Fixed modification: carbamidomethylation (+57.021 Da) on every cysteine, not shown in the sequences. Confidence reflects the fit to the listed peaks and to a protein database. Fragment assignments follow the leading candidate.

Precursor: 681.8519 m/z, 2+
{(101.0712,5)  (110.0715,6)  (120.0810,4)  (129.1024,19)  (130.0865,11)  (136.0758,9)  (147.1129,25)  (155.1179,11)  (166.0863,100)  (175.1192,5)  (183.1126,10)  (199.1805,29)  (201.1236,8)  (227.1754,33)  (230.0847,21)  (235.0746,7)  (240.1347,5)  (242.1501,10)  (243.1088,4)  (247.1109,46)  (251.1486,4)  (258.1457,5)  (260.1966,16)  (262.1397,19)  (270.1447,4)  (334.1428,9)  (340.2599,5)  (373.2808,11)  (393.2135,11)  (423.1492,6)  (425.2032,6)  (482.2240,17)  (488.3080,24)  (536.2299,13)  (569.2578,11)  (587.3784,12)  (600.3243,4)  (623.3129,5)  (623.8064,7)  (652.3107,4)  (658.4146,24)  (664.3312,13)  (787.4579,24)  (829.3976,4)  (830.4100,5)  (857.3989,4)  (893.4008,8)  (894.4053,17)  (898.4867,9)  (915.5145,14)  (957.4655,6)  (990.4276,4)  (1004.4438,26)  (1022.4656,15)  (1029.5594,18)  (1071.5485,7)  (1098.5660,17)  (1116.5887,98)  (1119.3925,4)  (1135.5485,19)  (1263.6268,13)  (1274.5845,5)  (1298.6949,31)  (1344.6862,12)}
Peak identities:
| m/z | ion |
|---|---|
| 147.1129 | y1 +K |
| 260.1966 | y2 +I |
| 373.2808 | y3 +L |
| 488.3080 | y4 +D |
| 587.3784 | y5 +V |
| 658.4146 | y6 +A |
| 787.4579 | y7 +E |
| 915.5145 | y8 +Q |
| 1029.5594 | y9 +N |
| 1116.5887 | y10 +S |
| 1263.6268 | y11 +M(ox) |
| 247.1109 | b2 +VM(ox) |
| 334.1428 | b3 +S |
| 990.4276 | b9 |
| 129.1024 | y1-18 |
| 130.0865 | y1-17 |
| 898.4867 | y8-17 |
| 623.3129 | y11-18(2+) |
| 623.8064 | y11-17(2+) |
| 183.1126 | b2-64 |
| 270.1447 | b3-64 |
| 199.1805 | internal-LI-28 |
| 227.1754 | internal-LI |
| 235.0746 | internal-M(ox)S |
| 243.1088 | internal-NQ |
| 101.0712 | immonium Q |
Interpretation: VM(ox)SNQEAVDLIK
Match probability: 0.99
Alternatives: none found
Chemical formula: C57H99N15O21S; Theoretical neutral mass: 1361.6861 Da; Share of listed intensity explained: 50%; Backbone bonds with an ion: 11 of 11; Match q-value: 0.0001; Stretches of unproven order: none

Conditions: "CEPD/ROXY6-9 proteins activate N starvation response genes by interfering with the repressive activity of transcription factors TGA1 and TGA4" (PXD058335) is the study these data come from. organism=Arabidopsis thaliana. Proximity labeling (TurboID) was used to identify proteins near the glutaredoxin-like protein ROXY9/CEPD in Arabidopsis roots, to understand how CEPDs activate nitrogen starvation response genes through TGA1/TGA4 transcription factors. Roots from UBQ10:HA2-TurboID-ROXY9 lines (cepd quadruple mutant background) and a UBQ10:HA2-TurboID control line, grown under full-nutrition or full-to-low nitrogen transfer regimes, were biotin-labeled in 4 independent experiments. Experimental condition: strain: Col-0; material: root; treatment: biotin 150 µM, 1 h; extract: streptavidin pull-down of biotinylated proteins. For digestion, trypsin was used. Data acquired on Q Exactive HF. Fragments with a clear isotope pattern were recalculated as singly charged ions.